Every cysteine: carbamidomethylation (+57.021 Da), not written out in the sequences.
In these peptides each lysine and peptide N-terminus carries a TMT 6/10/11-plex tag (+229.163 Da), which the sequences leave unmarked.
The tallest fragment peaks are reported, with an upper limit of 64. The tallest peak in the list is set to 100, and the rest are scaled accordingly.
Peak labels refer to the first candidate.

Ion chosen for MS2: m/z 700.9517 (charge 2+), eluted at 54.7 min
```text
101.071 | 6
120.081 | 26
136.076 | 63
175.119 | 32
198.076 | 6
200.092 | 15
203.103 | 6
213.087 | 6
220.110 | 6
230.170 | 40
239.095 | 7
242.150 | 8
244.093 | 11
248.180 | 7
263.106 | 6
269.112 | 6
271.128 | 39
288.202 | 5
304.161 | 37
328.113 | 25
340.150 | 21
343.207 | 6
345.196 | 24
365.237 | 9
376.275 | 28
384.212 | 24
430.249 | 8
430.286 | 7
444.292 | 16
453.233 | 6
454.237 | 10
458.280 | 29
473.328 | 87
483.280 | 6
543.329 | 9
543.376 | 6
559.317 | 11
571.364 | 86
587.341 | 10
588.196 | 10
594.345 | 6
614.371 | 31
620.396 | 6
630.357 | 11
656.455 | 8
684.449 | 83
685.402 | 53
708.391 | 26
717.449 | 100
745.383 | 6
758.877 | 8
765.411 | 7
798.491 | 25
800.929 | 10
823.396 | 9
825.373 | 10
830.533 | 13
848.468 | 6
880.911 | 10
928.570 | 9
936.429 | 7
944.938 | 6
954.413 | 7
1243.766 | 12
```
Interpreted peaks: 376.275 = y1+ +K, 473.328 = y2+ +P, 620.396 = y3+ +F, 717.449 = y4+ +P, 830.533 = y5+ +I, 345.196 = b1+ +D, 458.280 = b2+ +L, 571.364 = b3+ +L, 684.449 = b4+ +I, 928.570 = b6+ +PF, 430.286 = a2+, 656.455 = a4+, 120.081 = imm F, 230.170 = tag ion
Top candidate: DLLIPFPK, very strong, 99%
Formula: C63[13C]8H115N11[15N]2O15 | Calculated mass: 1399.8845 Da | Share of listed intensity explained: 44% | Cleavages seen: 7 of 7 | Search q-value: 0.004 | Species: Oceanidesulfovibrio marinus | Neutral mass: 1399.889 Da | Specificity: one end was not made by the enzyme | Stretches of unproven order: none

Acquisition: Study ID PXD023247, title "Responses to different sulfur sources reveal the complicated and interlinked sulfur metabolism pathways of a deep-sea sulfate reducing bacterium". Source species: Oceanidesulfovibrio marinus. Recorded for this sample: run type: fraction series; strain: CS1; material: cells. enzyme=trypsin. The measurements used Q Exactive Plus as the mass spectrometer and HCD for fragmentation.